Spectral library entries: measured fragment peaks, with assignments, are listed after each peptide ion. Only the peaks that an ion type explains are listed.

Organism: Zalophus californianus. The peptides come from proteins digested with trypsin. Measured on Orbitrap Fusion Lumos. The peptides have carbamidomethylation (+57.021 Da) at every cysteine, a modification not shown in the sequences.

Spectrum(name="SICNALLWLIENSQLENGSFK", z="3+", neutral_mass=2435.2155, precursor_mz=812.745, masses=[101.071,102.055,120.081,129.103,130.087,133.044,147.113,159.092,173.129,199.181,201.124,202.083,215.140,216.099,226.083,227.177,243.135,244.094,272.177,275.082,294.183,299.173,300.173,330.143,346.120,357.178,361.156,381.216,412.257,413.258,438.237,459.204,528.227,535.256,546.238,552.282,641.312,659.322,663.313,664.303,681.323,754.394,755.384,772.405,794.407,905.444,922.469,940.476,941.464,958.484,991.484,992.475,1009.502,1054.544,1071.565,1105.528,1106.519,1123.542,1234.575,1235.564,1252.583,1348.645,1365.667,1478.757], heights=[9,8,45,28,7,27,15,86,100,22,20,8,13,13,14,16,21,9,23,25,23,19,39,12,52,8,11,11,10,23,30,30,36,10,30,57,30,16,16,10,64,20,23,21,66,21,23,13,17,23,10,11,42,8,16,8,24,52,15,37,52,18,28,11], assignment=["imm(Q)","imm(E)","imm(F)","y1-H2O","y1-NH3","imm(C(cam))","y1","imm(W)","a2","int(LL-CO)","b2","int(NS)","int(IE-CO)","int(SQ)","int(EN-H2O)","int(LL)","int(IE)","int(EN)","int(LW-CO)","int(CN)","y2","int(NAL)","int(LW)","int(NSQ)","int(CNA)","int(IEN)","b3","y3","int(NALL)","int(LLW)","y4","int(ICNA)","b5-H2O","y5-NH3","b5","y5","b6-H2O","b6","y6-H2O","y6-NH3","y6","b7-H2O","b7-NH3","b7","y7","y8-NH3","y8","b8-H2O","b8-NH3","b8","y9-H2O","y9-NH3","y9","b9-NH3","b9","y10-H2O","y10-NH3","y10","y11-H2O","y11-NH3","y11","y12-NH3","y12","y13"])
Confidence: firm